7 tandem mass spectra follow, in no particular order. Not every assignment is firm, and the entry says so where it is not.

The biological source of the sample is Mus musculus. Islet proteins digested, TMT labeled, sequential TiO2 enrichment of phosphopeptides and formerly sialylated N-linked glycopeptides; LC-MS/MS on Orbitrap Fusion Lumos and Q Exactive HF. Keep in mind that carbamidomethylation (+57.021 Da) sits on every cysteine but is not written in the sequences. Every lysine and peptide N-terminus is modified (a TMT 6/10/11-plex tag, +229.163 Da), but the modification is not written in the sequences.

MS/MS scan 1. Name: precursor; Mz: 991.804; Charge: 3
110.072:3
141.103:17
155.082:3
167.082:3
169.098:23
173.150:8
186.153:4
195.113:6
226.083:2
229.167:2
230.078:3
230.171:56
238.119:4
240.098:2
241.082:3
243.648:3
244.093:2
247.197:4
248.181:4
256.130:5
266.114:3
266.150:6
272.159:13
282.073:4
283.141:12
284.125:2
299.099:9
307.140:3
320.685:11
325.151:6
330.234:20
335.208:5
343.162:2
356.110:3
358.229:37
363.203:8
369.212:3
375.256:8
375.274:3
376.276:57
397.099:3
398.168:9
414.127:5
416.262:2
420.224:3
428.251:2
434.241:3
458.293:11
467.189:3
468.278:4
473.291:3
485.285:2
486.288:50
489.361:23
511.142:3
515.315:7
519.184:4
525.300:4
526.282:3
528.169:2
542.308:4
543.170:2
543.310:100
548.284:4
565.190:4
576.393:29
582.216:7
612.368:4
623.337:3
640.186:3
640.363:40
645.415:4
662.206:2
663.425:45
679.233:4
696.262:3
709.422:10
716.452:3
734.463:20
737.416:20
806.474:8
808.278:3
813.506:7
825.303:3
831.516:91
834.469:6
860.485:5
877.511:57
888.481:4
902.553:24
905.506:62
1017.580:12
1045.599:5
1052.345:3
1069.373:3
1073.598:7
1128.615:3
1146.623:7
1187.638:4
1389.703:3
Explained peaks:
376.276: y1
489.361: y2
576.393: y3
663.425: y4
734.463: y5
831.516: y6
416.262: y6(2+)
902.553: y7
1017.580: y8
1146.623: y9
1389.703: y11
358.229: b1
486.288: b2
543.310: b3
640.363: b4
737.416: b5
834.469: b6
905.506: b7
1073.598: b9
1187.638: b10
645.415: y4-H2O
716.452: y5-H2O
813.506: y6-H2O
1128.615: y9-H2O
468.278: b2-H2O
525.300: b3-H2O
526.282: b3-NH3
623.337: b4-NH3
888.481: b7-NH3
330.234: a1
458.293: a2
515.315: a3
612.368: a4
709.422: a5
806.474: a6
877.511: a7
1045.599: a9
141.103: int. PA-CO
155.082: int. GP
169.098: int. PA
195.113: int. PP
226.083: int. NE-H2O
230.078: int. ND
238.119: int. PAS-H2O
244.093: int. NE
256.130: int. PAS
266.150: int. PPA
283.141: int. QGP
284.125: int. DAP
343.162: int. PASS
363.203: int. PPPA
398.168: int. PAND
434.241: int. PPAPA
548.284: int. PPAPAN
230.171: whole tag
Possible peptides: {"QQGPPPAPANDS[+79.9663]DNEEDAPASSLK": "high, 99%"}
Formula: C116[13C]8H196N31[15N]2O49P
Calculated monoisotopic mass: 2972.3806 Da
Cleavages seen: 19 of 23

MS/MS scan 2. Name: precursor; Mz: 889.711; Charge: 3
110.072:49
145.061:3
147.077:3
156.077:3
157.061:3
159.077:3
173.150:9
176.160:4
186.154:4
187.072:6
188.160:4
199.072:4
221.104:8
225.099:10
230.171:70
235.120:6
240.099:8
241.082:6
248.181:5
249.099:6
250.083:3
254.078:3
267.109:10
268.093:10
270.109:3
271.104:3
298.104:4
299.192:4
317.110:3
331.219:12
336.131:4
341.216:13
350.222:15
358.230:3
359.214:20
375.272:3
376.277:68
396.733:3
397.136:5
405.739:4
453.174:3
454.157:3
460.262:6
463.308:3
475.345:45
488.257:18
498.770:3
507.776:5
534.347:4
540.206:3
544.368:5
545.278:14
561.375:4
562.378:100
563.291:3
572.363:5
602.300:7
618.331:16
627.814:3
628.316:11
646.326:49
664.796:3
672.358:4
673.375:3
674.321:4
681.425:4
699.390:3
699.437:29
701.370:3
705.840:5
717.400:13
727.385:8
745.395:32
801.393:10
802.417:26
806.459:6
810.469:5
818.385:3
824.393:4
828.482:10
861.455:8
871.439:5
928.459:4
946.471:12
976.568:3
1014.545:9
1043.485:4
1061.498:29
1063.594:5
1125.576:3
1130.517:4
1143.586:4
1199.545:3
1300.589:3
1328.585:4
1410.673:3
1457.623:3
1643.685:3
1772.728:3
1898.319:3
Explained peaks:
376.277: y1
475.345: y2
562.378: y3
699.437: y4
350.222: y4(2+)
828.482: y5
1014.545: y7
507.776: y7(2+)
1143.586: y8
359.214: b1
488.257: b2
545.278: b3
646.326: b4
745.395: b5
802.417: b6
946.471: b8
1061.498: b9
544.368: y3-H2O
681.425: y4-H2O
341.216: y4-H2O(2+)
810.469: y5-H2O
405.739: y5-H2O(2+)
498.770: y7-H2O(2+)
1125.576: y8-H2O
563.291: y8-H2O(2+)
627.814: y9-H2O(2+)
628.316: b4-H2O
727.385: b5-H2O
871.439: b7-H2O
928.459: b8-H2O
1043.485: b9-H2O
1130.517: b10-H3PO4
331.219: a1
460.262: a2
618.331: a4
717.400: a5
145.061: int. GS
159.077: int. GT
187.072: int. EG
225.099: int. HS
249.099: int. EH-H2O
267.109: int. EH
317.110: int. GSGD
453.174: int. GEEH
110.072: H immonium
230.171: whole tag
Possible peptides: {"EEGTVGSGDS[+79.9663]S[+79.9663]EEGEEHSVK": "fairly high, 95%"}
Formula: C96[13C]8H167N25[15N]2O50P2
Calculated monoisotopic mass: 2666.1039 Da
Cleavages seen: 15 of 19

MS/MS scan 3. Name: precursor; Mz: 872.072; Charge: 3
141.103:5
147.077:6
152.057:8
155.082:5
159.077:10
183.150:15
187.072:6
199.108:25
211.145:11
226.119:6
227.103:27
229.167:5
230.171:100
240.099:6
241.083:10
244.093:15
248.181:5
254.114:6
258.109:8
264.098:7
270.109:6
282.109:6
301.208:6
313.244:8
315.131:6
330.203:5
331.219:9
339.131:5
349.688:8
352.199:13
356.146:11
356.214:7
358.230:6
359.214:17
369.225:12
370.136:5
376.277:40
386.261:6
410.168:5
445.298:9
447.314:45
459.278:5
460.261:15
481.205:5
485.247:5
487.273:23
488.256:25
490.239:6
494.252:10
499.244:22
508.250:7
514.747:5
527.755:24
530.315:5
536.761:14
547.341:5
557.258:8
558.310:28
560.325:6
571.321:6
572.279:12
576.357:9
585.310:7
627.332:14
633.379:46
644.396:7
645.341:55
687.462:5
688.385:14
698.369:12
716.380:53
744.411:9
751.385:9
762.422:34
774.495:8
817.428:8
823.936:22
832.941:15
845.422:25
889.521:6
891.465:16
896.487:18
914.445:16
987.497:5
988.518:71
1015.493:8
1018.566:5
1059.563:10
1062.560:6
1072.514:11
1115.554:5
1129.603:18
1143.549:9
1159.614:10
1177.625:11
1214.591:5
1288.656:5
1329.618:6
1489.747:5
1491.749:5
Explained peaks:
376.277: y1
447.314: y2
576.357: y3
633.379: y4
762.422: y5
891.465: y6
988.518: y7
1059.563: y8
301.208: b1
358.230: b2
487.273: b3
558.310: b4
645.341: b5
716.380: b6
845.422: b7
744.411: y5-H2O
585.310: y10-H2O(2+)
627.332: b5-H2O
698.369: b6-H2O
914.445: b8-H3PO4
1015.493: b9-H3PO4
1072.514: b10-H3PO4
1143.549: b11-H3PO4
1214.591: b12-H3PO4
1329.618: b13-H3PO4
459.278: a3
530.315: a4
688.385: a6
817.428: a7
159.077: int. AS
187.072: int. GE
199.108: int. PE-CO
227.103: int. PE
240.099: int. GEA-H2O
244.093: int. ADG
258.109: int. GEA
315.131: int. GAAD
356.146: int. PEE
230.171: whole tag
Possible peptides: {"AGEASAES[+79.9663]TGAADGAAPEEGEAK": "fairly high, 85%", "AGEASAEST[+79.9663]GAADGAAPEEGEAK": "very low, 15%"}
Formula: C98[13C]8H171N26[15N]2O46P
Calculated monoisotopic mass: 2613.1849 Da
Cleavages seen: 15 of 22

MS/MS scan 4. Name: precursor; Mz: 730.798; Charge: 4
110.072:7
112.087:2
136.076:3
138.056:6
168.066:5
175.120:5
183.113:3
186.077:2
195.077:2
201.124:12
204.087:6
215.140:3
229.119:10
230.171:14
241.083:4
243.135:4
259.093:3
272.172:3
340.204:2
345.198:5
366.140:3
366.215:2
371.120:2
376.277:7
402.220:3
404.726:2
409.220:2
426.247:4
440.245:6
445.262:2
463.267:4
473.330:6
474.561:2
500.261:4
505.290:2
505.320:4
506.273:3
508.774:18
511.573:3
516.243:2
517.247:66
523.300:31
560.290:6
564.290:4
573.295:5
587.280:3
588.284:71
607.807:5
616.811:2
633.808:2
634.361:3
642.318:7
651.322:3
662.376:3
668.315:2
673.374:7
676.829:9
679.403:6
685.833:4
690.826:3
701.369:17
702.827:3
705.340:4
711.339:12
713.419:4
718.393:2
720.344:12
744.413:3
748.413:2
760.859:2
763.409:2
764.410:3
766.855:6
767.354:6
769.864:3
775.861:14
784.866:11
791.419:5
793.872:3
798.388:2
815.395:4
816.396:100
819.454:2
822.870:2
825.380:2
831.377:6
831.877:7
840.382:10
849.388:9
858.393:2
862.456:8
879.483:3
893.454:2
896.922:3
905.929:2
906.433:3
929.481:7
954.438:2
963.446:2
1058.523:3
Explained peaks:
175.120: y1
272.172: y2
426.247: y4
523.300: y5
679.403: y6
340.204: y6(2+)
404.726: y7(2+)
879.483: y8
440.245: y8(2+)
508.774: y9(2+)
573.295: y10(2+)
345.198: b1
402.220: b2
517.247: b3
588.284: b4
701.369: b5
816.396: b6
929.481: b7
1058.523: b8
409.220: y4-NH3
506.273: y5-NH3
662.376: y6-NH3
791.419: y7-NH3
862.456: y8-NH3
500.261: y9-NH3(2+)
564.290: y10-H2O(2+)
607.807: y11-H3PO4(2+)
651.322: y12-H3PO4(2+)
798.388: b6-H2O
560.290: a4
673.374: a5
201.124: int. LD-CO
215.140: int. LE-CO
229.119: int. LD
241.083: int. EE-H2O
243.135: int. LE
259.093: int. EE
110.072: H immonium
112.087: R-NH3 immonium
230.171: whole tag
Possible peptides: {"DGDALDLEES[+79.9663]S[+79.9663]SS[+79.9663]EHAERPPGPR": "low, 45%", "DGDALDLEES[+79.9663]S[+79.9663]S[+79.9663]SEHAERPPGPR": "very low, 35%", "DGDALDLEES[+79.9663]SS[+79.9663]S[+79.9663]EHAERPPGPR": "very low, 10%", "DGDALDLEESS[+79.9663]S[+79.9663]S[+79.9663]EHAERPPGPR": "very low, 10%"}

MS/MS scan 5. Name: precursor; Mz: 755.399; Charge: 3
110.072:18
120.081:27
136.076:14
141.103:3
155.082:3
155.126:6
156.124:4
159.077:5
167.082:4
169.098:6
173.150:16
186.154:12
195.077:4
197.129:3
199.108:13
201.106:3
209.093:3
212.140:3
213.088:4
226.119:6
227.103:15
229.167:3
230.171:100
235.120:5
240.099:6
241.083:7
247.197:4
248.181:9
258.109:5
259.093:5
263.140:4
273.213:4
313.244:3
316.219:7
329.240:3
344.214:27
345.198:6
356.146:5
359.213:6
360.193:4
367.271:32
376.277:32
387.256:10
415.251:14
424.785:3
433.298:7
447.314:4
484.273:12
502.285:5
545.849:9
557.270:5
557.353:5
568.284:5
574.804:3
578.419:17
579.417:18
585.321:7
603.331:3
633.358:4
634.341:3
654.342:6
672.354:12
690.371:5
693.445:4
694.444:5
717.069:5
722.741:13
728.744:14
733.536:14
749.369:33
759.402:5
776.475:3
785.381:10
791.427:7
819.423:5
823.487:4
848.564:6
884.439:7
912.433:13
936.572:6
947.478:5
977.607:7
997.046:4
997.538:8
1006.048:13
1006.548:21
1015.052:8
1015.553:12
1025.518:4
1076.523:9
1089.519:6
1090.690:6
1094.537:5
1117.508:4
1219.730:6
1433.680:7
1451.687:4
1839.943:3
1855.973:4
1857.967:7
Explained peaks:
376.277: y1
733.536: y2
367.271: y2(2+)
848.564: y3
424.785: y3(2+)
977.607: y4
1090.690: y5
545.849: y5(2+)
1219.730: y6
344.214: b1
415.251: b2
502.285: b3
603.331: b4
484.273: b3-H2O
585.321: b4-H2O
672.354: b5-H3PO4
819.423: b6-H3PO4
947.478: b7-H3PO4
1076.523: b8-H3PO4
1433.680: b11-H3PO4
316.219: a1
387.256: a2
722.741: precursor-H3PO4(3+)
120.081: F immonium
230.171: whole tag
Possible peptides: {"NASTS[+79.9663]FQELEDKK": "fairly high, 85%", "NAST[+79.9663]SFQELEDKK": "very low, 10%"}
Formula: C87[13C]12H162N20[15N]3O34P
Calculated monoisotopic mass: 2263.1706 Da
Cleavages seen: 10 of 12

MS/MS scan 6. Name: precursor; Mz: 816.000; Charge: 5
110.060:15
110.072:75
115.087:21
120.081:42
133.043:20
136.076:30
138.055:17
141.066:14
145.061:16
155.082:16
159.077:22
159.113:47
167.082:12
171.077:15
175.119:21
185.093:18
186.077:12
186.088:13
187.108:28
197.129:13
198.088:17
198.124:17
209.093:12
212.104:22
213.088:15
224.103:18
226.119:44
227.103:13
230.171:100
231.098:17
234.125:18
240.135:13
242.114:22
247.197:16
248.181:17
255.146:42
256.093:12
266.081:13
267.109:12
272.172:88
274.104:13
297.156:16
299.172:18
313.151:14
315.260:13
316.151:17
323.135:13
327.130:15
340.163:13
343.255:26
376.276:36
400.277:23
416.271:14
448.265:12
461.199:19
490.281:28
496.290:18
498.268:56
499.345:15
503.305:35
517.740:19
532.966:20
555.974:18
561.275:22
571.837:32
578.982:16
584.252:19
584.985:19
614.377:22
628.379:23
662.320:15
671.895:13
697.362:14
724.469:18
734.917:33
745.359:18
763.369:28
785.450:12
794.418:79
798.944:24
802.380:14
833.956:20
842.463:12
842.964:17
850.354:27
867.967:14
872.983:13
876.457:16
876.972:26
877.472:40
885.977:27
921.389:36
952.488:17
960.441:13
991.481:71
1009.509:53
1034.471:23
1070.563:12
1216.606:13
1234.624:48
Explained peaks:
175.119: y1
272.172: y2
498.268: y4
697.362: y6
794.418: y7
952.488: y9
1009.509: y10
1234.624: y12
343.255: b1
400.277: b2
724.469: b5
503.305: b8(2+)
571.837: b9(2+)
628.379: b10(2+)
671.895: b11(2+)
448.265: b11(3+)
255.146: y2-NH3
1216.606: y12-H2O
734.917: b13-H3PO4(2+)
798.944: b14-H3PO4(2+)
842.463: b15-H3PO4(2+)
885.977: b16-H3PO4(2+)
315.260: a1
226.119: int. GPA
256.093: int. GSE-H2O
274.104: int. GSE
297.156: int. PAQ
313.151: int. GGTP
340.163: int. PQGG
110.072: H immonium
230.171: whole tag
842.964: b15-H3PO4(2+) iso1
Possible peptides: {"LGPARPPSHLSGS[+79.9663]QSSLGSEAGTGATEPQGGTPAQPEPR": "medium, 80%", "LGPARPPSHLS[+79.9663]GSQSSLGSEAGTGATEPQGGTPAQPEPR": "very low, 10%", "LGPARPPSHLSGSQS[+79.9663]SLGSEAGTGATEPQGGTPAQPEPR": "very low, 5%"}

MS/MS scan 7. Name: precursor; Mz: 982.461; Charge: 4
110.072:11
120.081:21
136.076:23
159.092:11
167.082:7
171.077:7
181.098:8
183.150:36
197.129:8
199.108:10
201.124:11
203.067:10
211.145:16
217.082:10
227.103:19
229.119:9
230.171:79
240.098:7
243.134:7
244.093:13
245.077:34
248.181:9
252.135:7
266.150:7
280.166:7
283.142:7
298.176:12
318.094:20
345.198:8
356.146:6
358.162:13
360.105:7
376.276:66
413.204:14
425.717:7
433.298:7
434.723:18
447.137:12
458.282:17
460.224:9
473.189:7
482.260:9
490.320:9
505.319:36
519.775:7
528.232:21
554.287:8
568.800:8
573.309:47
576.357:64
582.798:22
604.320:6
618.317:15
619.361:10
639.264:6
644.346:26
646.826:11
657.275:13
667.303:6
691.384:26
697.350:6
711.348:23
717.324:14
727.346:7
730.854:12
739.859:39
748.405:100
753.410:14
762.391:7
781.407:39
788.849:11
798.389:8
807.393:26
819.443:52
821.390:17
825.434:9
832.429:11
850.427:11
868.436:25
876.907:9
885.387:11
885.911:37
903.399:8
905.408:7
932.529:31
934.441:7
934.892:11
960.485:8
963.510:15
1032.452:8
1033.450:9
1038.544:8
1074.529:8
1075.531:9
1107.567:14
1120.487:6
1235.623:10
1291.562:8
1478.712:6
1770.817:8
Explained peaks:
376.276: y1
505.319: y2
576.357: y3
691.384: y4
748.405: y5
819.443: y6
932.529: y7
458.282: b2
573.309: b3
644.346: b4
781.407: b5
868.436: b6
434.723: b6(2+)
1038.544: b8
519.775: b8(2+)
667.303: b11(2+)
788.849: b14(2+)
934.892: b16(2+)
280.166: y3-NH3(2+)
850.427: b6-H2O
425.717: b6-H2O(2+)
963.510: b7-H2O
482.260: b7-H2O(2+)
1107.567: b9-H3PO4
554.287: b9-H3PO4(2+)
582.798: b10-H3PO4(2+)
1235.623: b11-H3PO4
618.317: b11-H3PO4(2+)
646.826: b12-H3PO4(2+)
711.348: b13-H3PO4(2+)
1478.712: b14-H3PO4
739.859: b14-H3PO4(2+)
821.390: b15-H3PO4(2+)
1770.817: b16-H3PO4
885.911: b16-H3PO4(2+)
934.441: b17-H3PO4(2+)
753.410: a5
183.150: int. PI-CO
199.108: int. EP-CO
201.124: int. SL
203.067: int. SD
211.145: int. PI
217.082: int. DE-CO
227.103: int. EP
229.119: int. LD
243.134: int. EL
244.093: int. GEG
245.077: int. DE
298.176: int. PIS
318.094: int. SDD
358.162: int. DEL
360.105: int. DDE
413.204: int. PISD
447.137: int. SDDE
473.189: int. DDEL
528.232: int. PISDD
657.275: int. PISDDE
110.072: H immonium
136.076: Y immonium
230.171: whole tag
Possible peptides: {"LDDAHSLGS[+79.9663]GAGEGYEPISDDELDEILAGDAEK": "high, 98%"}
Formula: C158[13C]8H259N38[15N]2O67P
Calculated monoisotopic mass: 3925.8036 Da
Cleavages seen: 16 of 32